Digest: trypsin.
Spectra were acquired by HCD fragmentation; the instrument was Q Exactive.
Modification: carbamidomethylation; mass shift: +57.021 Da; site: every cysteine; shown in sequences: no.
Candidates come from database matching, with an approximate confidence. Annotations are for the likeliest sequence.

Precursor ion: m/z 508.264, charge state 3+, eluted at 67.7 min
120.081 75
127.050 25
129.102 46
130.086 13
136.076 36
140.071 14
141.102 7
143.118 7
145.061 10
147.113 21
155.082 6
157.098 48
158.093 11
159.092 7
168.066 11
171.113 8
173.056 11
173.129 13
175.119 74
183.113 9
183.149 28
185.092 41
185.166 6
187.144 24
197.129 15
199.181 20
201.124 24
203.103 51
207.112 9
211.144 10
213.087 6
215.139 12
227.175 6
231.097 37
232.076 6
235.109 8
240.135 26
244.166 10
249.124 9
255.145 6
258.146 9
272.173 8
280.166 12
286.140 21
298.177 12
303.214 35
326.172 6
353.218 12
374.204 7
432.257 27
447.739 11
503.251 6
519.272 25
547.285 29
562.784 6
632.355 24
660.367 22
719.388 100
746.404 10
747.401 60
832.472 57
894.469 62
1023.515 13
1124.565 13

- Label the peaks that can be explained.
  175.119 (y1 +R); 303.214 (y2 +K); 432.257 (y3 +E); 547.285 (y4 +D); 660.367 (y5 +L); 747.401 (y6 +S); 374.204 (y6^2); 894.469 (y7 +F); 447.739 (y7^2); 1023.515 (y8 +E); 1124.565 (y9 +T); 562.784 (y9^2); 173.056 (b2 +GD); 286.140 (b3 +L); 158.093 (y1-NH3); 503.251 (y8-H2O^2); 145.061 (a2); 258.146 (a3); 120.081 (imm. F)

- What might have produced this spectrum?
  GDLITEFSLDEKR [very strong]

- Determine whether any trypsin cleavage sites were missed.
  After K12; 1 in total.